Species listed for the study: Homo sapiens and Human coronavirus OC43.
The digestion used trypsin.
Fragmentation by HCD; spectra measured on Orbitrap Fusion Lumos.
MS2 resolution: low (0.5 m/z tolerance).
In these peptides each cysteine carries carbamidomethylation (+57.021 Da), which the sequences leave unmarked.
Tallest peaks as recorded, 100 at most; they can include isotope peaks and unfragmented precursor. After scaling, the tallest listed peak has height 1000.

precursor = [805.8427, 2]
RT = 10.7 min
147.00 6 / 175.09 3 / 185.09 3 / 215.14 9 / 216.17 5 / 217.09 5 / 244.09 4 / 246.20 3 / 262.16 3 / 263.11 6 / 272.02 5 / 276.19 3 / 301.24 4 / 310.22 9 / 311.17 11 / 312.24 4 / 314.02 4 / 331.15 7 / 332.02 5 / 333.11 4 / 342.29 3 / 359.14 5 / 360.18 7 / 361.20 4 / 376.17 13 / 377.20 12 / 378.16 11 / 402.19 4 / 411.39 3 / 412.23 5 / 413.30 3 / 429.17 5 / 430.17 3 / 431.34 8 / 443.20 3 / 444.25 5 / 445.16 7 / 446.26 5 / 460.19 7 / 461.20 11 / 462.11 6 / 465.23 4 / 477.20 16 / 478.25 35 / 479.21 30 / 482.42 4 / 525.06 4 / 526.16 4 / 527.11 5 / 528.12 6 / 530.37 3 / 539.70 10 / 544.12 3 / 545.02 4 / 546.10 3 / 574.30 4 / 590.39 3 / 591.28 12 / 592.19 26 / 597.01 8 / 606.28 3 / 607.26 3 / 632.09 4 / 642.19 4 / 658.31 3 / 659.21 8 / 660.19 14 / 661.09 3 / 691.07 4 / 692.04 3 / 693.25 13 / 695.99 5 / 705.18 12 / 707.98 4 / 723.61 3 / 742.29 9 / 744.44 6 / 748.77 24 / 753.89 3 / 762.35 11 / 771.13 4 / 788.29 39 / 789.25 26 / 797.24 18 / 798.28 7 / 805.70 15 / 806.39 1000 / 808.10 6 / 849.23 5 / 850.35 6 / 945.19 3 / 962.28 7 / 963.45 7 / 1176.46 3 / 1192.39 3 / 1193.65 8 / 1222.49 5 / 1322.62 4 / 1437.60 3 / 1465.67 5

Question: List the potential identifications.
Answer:
1) DSSEDDISRSENEK [98%]

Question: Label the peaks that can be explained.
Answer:
m/z 748.77: y13^2
m/z 797.24: precursor-H2O^2
m/z 597.01: y10^2
m/z 147.00: y1
m/z 272.02: b3-H2O
m/z 175.09: a2
m/z 606.28: y5
m/z 262.16: a3
m/z 185.09: b2-H2O
m/z 530.37: y9-H2O^2
m/z 276.19: y2
m/z 1192.39: y10

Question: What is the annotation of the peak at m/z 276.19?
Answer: Identity of m/z 276.19: y2 - the last 2 residues (EK), charge 1+.

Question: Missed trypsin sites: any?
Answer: 1 skipped, after R9.

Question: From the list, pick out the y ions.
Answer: y1, y2, y5, y10 and y13.